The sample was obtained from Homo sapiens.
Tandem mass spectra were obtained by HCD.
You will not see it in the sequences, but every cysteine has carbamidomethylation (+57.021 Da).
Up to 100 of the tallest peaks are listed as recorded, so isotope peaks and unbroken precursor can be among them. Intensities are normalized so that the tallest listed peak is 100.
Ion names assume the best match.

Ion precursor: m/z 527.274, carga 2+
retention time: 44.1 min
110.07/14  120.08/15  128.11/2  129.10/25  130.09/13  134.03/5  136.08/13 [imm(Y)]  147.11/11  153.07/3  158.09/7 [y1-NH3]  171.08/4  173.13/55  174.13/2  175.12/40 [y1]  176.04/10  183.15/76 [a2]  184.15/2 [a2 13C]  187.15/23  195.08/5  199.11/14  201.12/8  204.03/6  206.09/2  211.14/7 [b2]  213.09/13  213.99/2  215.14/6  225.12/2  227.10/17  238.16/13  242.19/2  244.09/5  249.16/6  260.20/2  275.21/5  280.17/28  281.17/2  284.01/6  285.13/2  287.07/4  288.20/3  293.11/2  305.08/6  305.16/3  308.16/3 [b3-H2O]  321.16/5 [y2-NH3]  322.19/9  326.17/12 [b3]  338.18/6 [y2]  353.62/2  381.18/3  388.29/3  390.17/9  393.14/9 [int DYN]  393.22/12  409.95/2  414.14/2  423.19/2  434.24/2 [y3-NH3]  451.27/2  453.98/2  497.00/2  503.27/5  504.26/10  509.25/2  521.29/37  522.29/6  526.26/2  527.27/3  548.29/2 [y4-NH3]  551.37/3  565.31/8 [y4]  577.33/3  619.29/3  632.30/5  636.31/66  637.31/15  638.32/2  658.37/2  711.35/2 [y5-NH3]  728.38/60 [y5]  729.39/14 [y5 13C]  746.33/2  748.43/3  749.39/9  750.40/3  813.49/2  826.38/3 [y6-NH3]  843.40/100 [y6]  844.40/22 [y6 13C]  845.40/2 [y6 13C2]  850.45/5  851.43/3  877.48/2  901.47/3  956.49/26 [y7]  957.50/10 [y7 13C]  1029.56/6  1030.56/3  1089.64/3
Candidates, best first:
* PIDYNLYR (very high)
Modified residues: none; Formula: C49H72N12O14; Cleavages seen: 6 of 7; Measured neutral mass: 1052.533 Da; Stretches of unproven order: N5-L6